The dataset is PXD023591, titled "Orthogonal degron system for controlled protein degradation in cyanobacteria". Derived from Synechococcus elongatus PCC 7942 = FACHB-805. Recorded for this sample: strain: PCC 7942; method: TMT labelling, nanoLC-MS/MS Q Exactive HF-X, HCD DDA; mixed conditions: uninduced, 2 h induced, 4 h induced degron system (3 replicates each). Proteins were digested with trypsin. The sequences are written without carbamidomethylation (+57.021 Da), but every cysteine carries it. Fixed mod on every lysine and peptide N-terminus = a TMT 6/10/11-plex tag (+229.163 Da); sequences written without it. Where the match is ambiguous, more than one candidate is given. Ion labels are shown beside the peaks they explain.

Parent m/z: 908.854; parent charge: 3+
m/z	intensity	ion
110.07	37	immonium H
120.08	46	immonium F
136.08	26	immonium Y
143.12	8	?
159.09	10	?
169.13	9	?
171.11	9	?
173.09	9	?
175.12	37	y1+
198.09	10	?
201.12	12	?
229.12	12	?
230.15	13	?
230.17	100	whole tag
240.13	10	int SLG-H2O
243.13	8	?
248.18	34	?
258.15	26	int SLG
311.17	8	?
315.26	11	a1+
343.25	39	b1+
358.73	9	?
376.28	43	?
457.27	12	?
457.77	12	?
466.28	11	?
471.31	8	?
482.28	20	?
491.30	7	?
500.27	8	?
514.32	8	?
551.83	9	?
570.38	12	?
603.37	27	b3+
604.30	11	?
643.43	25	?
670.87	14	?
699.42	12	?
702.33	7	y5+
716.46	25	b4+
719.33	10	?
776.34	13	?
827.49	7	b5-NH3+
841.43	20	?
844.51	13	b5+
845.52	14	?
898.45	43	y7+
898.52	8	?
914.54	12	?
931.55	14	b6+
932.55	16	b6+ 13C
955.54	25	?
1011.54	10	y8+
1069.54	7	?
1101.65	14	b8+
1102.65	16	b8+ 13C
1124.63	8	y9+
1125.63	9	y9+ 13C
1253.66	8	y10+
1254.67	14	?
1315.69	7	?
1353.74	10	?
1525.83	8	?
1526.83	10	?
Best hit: IPYLQSLGVTAVELLPVHQFDR
Posterior probability: 0.99
Modified residues: only the fixed ones
Molecular formula: C124[13C]4H203N30[15N]O34
Intensity explained: 51%
Cleavages seen: 12 of 21
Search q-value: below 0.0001
Order taken from the database: P2-Y3, L7-G8, V9-V12, P16-V17, H18-D21